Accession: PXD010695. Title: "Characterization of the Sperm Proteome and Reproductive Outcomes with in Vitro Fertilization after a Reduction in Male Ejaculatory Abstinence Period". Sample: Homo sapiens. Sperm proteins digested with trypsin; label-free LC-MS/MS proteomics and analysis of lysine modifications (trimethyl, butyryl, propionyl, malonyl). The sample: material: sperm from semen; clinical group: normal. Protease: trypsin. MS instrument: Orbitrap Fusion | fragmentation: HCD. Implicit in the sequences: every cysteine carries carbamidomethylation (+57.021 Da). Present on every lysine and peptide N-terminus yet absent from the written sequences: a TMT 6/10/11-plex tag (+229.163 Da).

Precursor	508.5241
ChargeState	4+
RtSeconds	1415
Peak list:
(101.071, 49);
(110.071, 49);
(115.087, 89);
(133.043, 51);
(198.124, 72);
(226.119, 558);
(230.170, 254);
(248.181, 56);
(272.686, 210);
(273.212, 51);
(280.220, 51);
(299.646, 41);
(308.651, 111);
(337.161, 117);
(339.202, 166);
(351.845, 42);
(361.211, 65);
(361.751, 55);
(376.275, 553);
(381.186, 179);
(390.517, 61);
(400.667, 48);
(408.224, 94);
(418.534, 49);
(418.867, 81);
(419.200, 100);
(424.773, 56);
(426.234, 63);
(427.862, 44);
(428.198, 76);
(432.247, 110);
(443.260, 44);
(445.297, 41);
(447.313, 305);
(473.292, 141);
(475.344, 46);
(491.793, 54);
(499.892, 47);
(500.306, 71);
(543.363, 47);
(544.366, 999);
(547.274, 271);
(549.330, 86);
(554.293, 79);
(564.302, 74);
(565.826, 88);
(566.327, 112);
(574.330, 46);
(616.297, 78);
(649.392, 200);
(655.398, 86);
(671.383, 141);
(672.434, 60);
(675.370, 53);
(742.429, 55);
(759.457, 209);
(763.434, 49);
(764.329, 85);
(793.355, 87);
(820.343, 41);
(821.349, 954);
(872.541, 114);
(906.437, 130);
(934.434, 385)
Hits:
- MADCGGLPQISQPAK - 0.99
PTMs: only the fixed ones; Share of listed intensity explained: 68%; Bonds covered: 11 of 14; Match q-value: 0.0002; Source protein: Protein NDRG1 (NDRG1, Q92597); Position in protein: 286-300; Observed mass: 2030.067 Da; Order not shown by the fragments: C4-G5, P8-Q9, S11-Q12
Peaks accounted for: 376.28 y1, 447.31 y2, 544.37 y3, 272.69 y3++, 759.46 y5, 872.54 y6, 549.33 y8++, 361.21 b1, 432.25 b2, 547.27 b3, 764.33 b5, 821.35 b6, 934.43 b7, 655.40 y4-NH3, 742.43 y5-NH3, 491.79 y7-H2O++, 793.36 a6, 906.44 a7, 198.12 internal PQ-CO, 226.12 internal PQ, 339.20 internal LPQ, 426.23 internal PQIS, 554.29 internal PQISQ, 101.07 Q immonium, 133.04 C(cam) immonium, 230.17 cleaved tag